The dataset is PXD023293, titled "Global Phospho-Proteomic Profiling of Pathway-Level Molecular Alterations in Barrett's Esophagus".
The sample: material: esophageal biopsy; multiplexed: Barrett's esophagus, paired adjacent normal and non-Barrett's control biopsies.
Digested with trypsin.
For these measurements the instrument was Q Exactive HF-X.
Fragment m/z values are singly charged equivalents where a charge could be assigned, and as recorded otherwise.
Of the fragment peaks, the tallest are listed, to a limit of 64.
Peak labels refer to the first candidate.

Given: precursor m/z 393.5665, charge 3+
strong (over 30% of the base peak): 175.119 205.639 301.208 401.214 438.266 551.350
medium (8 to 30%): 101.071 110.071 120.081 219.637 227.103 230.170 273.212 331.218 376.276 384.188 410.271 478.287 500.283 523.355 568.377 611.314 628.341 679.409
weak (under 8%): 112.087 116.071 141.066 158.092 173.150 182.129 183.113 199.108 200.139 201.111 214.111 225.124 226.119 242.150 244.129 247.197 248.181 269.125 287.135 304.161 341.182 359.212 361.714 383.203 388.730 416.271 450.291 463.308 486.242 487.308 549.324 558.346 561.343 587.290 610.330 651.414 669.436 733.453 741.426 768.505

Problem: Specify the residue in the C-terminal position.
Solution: Arginine, written R.

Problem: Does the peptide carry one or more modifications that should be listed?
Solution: Yes. To be listed: a TMT 6/10/11-plex tag on the N-terminus.

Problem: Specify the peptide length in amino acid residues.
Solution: Length: 8 residues.

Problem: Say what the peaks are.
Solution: 101.071 -> immonium Q | 110.071 -> immonium H | 112.087 -> immonium R-NH3 | 158.092 -> y1-NH3+ | 175.119 -> y1+ | 199.108 -> int. PE-CO | 201.111 -> y3++ | 219.637 -> b2++ | 227.103 -> int. PE | 230.170 -> whole tag | 242.150 -> int. LQ | 273.212 -> a1+ | 287.135 -> y2-NH3+ | 301.208 -> b1+ | 304.161 -> y2+ | 383.203 -> y3-H2O+ | 384.188 -> y3-NH3+ | 401.214 -> y3+ | 410.271 -> a2+ | 438.266 -> b2+ | 500.283 -> y4+ | 523.355 -> a3+ | 551.350 -> b3+ | 610.330 -> y5-H2O+ | 611.314 -> y5-NH3+ | 628.341 -> y5+ | 651.414 -> a4+ | 679.409 -> b4+ | 741.426 -> y6+

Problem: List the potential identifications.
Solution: [TMT6plex]-AHLQVPER 99%

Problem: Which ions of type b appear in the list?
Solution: b1, b2, b3 and b4.